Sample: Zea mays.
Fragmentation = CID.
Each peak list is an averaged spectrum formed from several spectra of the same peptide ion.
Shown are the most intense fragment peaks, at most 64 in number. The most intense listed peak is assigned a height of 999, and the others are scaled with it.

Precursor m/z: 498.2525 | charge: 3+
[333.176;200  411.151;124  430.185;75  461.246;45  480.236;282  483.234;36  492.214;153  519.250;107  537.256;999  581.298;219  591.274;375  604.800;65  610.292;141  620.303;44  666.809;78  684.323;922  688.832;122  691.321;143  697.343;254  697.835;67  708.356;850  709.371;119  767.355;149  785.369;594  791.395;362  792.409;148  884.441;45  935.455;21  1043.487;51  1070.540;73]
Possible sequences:
1. VGEHSVVTFGFGEK, very high, 99%
Chemical formula: C68H101N17O21; Intensity explained: 87%; Residues the ladder does not order: G2-H4, S5-V6, G12-K14
Peak annotations:
[333.176;200 [y3]  411.151;124 [internal GEHS]  430.185;75 [none]  461.246;45 [none]  480.236;282 [y4]  483.234;36 [none]  492.214;153 [b5-H2O]  519.250;107 [y5-H2O]  537.256;999 [y5]  581.298;219 [none]  591.274;375 [b6-H2O]  604.800;65 [none]  610.292;141 [none]  620.303;44 [none]  666.809;78 [none]  684.323;922 [y6]  688.832;122 [y13-NH3++]  691.321;143 [none]  697.343;254 [y13++]  697.835;67 [y13++ 13C]  708.356;850 [b7]  709.371;119 [b7 13C]  767.355;149 [y7-H2O]  785.369;594 [y7]  791.395;362 [b8-H2O]  792.409;148 [b8-H2O 13C]  884.441;45 [y8]  935.455;21 [none]  1043.487;51 [none]  1070.540;73 [y10]]